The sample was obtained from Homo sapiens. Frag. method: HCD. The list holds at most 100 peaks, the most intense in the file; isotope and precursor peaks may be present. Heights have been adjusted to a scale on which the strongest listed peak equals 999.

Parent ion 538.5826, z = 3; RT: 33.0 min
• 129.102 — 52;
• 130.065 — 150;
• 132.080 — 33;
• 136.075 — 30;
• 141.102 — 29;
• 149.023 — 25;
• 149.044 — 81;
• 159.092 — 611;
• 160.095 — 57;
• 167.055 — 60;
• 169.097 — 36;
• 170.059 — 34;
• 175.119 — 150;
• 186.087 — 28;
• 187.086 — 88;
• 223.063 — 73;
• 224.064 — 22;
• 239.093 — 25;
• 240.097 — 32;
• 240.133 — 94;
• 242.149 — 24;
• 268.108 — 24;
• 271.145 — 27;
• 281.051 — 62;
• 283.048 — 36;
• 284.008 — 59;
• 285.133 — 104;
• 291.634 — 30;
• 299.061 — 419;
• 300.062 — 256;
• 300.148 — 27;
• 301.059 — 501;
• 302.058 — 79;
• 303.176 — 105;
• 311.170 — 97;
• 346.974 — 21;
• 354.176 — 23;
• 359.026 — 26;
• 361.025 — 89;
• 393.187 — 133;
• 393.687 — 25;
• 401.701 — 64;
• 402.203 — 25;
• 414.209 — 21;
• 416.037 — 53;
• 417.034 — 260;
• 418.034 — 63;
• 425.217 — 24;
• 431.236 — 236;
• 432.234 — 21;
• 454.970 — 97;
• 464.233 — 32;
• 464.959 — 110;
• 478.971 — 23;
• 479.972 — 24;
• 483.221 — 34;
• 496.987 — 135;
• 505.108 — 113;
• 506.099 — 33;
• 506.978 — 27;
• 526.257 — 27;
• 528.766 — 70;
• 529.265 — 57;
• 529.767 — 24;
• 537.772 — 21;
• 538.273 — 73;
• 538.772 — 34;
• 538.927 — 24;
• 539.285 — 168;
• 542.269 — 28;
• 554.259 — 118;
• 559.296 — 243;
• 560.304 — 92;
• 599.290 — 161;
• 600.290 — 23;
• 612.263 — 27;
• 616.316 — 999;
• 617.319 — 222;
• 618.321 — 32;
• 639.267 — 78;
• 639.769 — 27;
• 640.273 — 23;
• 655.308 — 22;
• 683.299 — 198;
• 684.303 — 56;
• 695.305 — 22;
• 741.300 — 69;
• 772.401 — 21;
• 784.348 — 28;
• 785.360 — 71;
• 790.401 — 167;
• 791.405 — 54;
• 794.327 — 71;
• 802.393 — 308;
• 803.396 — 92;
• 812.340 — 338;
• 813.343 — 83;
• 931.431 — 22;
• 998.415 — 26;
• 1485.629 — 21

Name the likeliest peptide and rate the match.
APAAGGEEEWGQQQR (confidence 99%)

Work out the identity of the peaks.
- y(5), 616.316
- immonium W, 159.092
- b(9), 812.340
- y(6), 802.393
- y(4), 559.296
- y(3), 431.236
- y(5) isotope, 617.319
- b(8), 683.299
- y(5)-NH3, 599.290
- y(1), 175.119
- y(6)-NH3 2+, 393.187
- b(7), 554.259
- y(2), 303.176
- b(4), 311.170
- b(3), 240.133
- y(6) isotope, 803.396
- y(4) isotope, 560.304
- b(9) isotope, 813.343
- y(6)-NH3, 785.360
- b(9)-H2O, 794.327
- y(6) 2+, 401.701
- immonium W isotope, 160.095
- b(8) isotope, 684.303
- b(2), 169.097
- int. PAAGGE, 483.221
- y(5) 2nd isotope, 618.321
- a(2), 141.102
- y(4)-NH3, 542.269
- a(9), 784.348
- int. GQ, 186.087
- y(5)-NH3 2+, 300.148
- a(7), 526.257
- b(10), 998.415
- y(6)-NH3 2+ isotope, 393.687
- y(6) 2+ isotope, 402.203
- b(6), 425.217
- int. PAAGG, 354.176
- y(5)-NH3 isotope, 600.290
- y(7), 931.431
- y(3)-NH3, 414.209